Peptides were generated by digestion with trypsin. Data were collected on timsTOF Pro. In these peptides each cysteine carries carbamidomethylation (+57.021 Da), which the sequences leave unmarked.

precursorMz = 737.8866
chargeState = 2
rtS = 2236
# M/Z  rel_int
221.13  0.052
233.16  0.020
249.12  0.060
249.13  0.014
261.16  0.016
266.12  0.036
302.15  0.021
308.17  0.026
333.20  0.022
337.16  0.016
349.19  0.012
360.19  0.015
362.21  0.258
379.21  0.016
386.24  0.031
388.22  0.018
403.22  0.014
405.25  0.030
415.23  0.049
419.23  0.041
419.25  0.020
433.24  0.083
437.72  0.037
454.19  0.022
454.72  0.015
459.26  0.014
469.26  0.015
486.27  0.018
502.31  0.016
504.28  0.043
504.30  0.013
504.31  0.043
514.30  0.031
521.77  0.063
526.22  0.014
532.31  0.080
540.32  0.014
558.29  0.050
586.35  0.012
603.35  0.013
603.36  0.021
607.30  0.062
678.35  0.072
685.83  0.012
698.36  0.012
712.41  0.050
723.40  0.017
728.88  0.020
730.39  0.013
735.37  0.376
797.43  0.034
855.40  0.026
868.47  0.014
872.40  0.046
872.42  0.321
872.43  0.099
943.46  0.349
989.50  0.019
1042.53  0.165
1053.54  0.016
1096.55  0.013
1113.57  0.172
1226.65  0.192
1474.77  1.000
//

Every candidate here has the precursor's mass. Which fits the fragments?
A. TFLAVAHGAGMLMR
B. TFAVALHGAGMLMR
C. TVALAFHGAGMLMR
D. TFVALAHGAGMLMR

Choice A (TFLAVAHGAGMLMR). Matching b and y ions: 17 for A, 11 for B, 8 for C and 13 for D.

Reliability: very high, 99%
Interpreted peaks:
a2 221.13
b2 249.12
int AHG 266.12
int GML 302.15
b3 362.21
int AVAH 379.21
a4 405.25
b4-18 415.23
y3 419.25
b4 433.24
a5 504.31
b5-18 514.30
y10^2 521.77
b5 532.31
b6 603.35
y5 607.30
y6 678.35
parent-18^2 728.88
y7 735.37
b8 797.43
y8-17 855.40
b9 868.47
y8 872.42
y9 943.46
y10 1042.53
y11 1113.57
y12 1226.65
parent 1474.77